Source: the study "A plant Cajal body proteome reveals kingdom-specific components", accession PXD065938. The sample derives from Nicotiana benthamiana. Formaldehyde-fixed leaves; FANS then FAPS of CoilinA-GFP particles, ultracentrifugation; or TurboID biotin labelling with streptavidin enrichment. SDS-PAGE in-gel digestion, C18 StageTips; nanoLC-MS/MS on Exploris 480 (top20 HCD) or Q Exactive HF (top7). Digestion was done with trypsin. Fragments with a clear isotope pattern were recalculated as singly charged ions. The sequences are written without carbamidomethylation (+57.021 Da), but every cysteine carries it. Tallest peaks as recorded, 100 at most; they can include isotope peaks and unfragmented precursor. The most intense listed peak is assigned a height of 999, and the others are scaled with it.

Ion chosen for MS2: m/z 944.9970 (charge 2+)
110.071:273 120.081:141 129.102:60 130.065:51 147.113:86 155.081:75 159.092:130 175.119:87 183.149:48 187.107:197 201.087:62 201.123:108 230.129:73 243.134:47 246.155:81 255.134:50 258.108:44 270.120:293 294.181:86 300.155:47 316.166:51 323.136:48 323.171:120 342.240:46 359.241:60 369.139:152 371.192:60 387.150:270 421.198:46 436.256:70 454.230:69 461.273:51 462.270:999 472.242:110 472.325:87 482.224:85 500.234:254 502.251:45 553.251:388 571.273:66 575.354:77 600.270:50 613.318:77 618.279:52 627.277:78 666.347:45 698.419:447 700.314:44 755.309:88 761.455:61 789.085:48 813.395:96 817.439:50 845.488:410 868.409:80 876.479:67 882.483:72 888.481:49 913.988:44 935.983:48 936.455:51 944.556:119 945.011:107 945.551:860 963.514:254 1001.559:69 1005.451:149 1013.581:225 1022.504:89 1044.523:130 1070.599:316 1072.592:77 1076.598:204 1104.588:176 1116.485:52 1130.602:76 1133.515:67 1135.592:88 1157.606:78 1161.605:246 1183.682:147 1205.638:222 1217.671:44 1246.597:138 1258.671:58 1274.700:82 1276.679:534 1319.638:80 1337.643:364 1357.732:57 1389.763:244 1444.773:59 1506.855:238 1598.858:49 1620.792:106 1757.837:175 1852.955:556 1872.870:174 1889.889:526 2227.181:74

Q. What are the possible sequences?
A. EAADIIAEISDSVIPAFK
Confidence: 99%

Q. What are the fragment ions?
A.
imm. F	120.081
y1-H2O+	129.102
y1+	147.113
b2+	201.087
internal-AAD	258.108
y2+	294.181
internal-ADI	300.155
internal-PAF	316.166
b4-H2O+	369.139
internal-AADI	371.192
b4+	387.150
y4+	462.270
a5+	472.242
b5-H2O+	482.224
b5+	500.234
y5+	575.354
b6+	613.318
b7-H2O+	666.347
y7+	761.455
b8+	813.395
y8+	876.479
y9+	963.514
y10+	1076.598
y11+	1205.638
y12-H2O+	1258.671
y12+	1276.679
y13+	1389.763

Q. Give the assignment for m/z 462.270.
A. You are looking at y4+ at m/z 462.270, which corresponds to the last 4 residues (PAFK), charge 1+.

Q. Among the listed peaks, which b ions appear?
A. b2, b4, b5, b6 and b8.

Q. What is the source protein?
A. RNA helicase (LOC104218735, A0A1U7VHP2, Nicotiana sylvestris), residues 510 to 527; it is shared, with other genes numbering 1.